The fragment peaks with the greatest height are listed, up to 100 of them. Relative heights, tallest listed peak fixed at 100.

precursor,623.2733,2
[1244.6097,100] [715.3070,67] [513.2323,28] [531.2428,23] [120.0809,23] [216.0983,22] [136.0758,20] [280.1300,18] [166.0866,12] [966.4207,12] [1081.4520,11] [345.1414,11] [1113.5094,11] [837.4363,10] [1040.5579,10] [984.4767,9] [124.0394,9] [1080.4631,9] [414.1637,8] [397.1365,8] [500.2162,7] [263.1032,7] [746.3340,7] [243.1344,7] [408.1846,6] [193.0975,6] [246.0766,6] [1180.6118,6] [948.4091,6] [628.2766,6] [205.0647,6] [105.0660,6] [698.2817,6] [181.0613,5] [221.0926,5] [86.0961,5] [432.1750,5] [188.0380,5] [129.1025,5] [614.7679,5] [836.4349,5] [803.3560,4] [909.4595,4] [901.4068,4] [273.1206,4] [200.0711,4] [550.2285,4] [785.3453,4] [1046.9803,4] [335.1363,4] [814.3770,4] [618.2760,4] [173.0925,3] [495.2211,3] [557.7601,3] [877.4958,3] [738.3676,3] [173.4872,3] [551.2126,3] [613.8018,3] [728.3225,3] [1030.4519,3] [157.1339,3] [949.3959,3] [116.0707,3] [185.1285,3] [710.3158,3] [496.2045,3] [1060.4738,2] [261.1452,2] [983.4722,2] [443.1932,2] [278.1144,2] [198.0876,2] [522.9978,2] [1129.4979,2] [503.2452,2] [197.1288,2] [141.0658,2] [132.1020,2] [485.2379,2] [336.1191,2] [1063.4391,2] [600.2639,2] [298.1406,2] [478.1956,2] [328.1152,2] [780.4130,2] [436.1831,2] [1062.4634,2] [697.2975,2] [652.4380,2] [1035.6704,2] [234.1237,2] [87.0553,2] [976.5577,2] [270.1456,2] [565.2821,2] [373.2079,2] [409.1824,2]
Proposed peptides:
  SQESVSQGYNF: firm
Modified residues: none | Formula: C53H76N14O21 | Precursor mass error: +0.9 ppm | Matched intensity: 53% | Protein: Protein transport protein Sec24A (SEC24A, O95486) | Residues whose order the peaks leave open: S1-Q2
Ion assignments: y1 = 166.0866; y2 = 280.1300; y3 = 443.1932; y4 = 500.2162; y5 = 628.2766; y6 = 715.3070; y7 = 814.3770; y8 = 901.4068; y9 = 1030.4519; b2 = 216.0983; b3 = 345.1414; b4 = 432.1750; b5 = 531.2428; b6 = 618.2760; b7 = 746.3340; b8 = 803.3560; b9 = 966.4207; b10 = 1080.4631; y2-NH3 = 263.1032; y6-H2O = 697.2975; y6-NH3 = 698.2817; b2-H2O = 198.0876; b3-NH3 = 328.1152; b4-H2O = 414.1637; b5-H2O = 513.2323; b6-H2O = 600.2639; b7-H2O = 728.3225; b8-H2O = 785.3453; b9-H2O = 948.4091; b9-NH3 = 949.3959; b10-NH3 = 1063.4391; a5 = 503.2452; precursor-NH3++ = 614.7679; int GY-CO = 193.0975; int GY = 221.0926; int SQG = 273.1206; int YN = 278.1144; int GYN = 335.1363; int SQGY = 436.1831; immonium N = 87.0553; immonium F = 120.0809; immonium Y = 136.0758

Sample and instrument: The sample derives from Homo sapiens. Experimental condition: run type: fraction series; strain: SK-N-MC expressing HLA-A*02:01; material: cells; health: Ewing sarcoma; treatment: untreated; extract: HLA class I peptides (bb7.2 immunoprecipitation); fraction: 5. The peptides were measured without protease digestion. The instrument was Orbitrap Fusion.